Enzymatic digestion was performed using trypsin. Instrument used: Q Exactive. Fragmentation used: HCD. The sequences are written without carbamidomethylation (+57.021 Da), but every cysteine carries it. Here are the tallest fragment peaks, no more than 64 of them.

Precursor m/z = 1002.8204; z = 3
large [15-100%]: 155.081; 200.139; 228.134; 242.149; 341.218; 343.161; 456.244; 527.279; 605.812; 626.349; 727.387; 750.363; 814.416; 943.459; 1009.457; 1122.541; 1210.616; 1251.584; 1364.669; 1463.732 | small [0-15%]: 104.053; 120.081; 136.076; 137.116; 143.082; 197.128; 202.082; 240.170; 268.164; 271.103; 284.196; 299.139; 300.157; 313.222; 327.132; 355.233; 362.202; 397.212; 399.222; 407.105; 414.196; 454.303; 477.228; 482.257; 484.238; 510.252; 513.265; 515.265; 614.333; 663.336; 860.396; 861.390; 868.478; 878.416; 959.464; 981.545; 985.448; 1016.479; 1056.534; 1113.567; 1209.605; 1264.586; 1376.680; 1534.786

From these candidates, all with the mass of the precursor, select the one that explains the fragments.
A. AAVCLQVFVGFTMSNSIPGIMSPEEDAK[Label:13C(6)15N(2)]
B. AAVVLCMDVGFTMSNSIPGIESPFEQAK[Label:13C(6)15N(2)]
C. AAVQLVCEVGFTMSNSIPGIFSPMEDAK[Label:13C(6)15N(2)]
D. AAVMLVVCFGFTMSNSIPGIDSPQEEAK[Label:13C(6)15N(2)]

B, peptide AAVVLCMDVGFTMSNSIPGIESPFEQAK[Label:13C(6)15N(2)].

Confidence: 0.99
Peak identities: 104.05 = Imm-M; 120.08 = Imm-F; 137.12 = y1-H2O; 143.08 = b2; 155.08 = int PG; 202.08 = int SN; 242.15 = b3; 268.16 = int IPG; 300.16 = int GIE; 313.22 = a4; 341.22 = b4; 407.11 = int CMD; 454.30 = b5; 484.24 = int PGIES; 605.81 = y11^2; 614.33 = b6; 727.39 = y6; 814.42 = y7; 860.40 = b8; 943.46 = y8; 959.46 = b9; 1016.48 = b10; 1056.53 = y9; 1113.57 = y10; 1122.54 = y21-H2O^2; 1210.62 = y11; 1264.59 = b12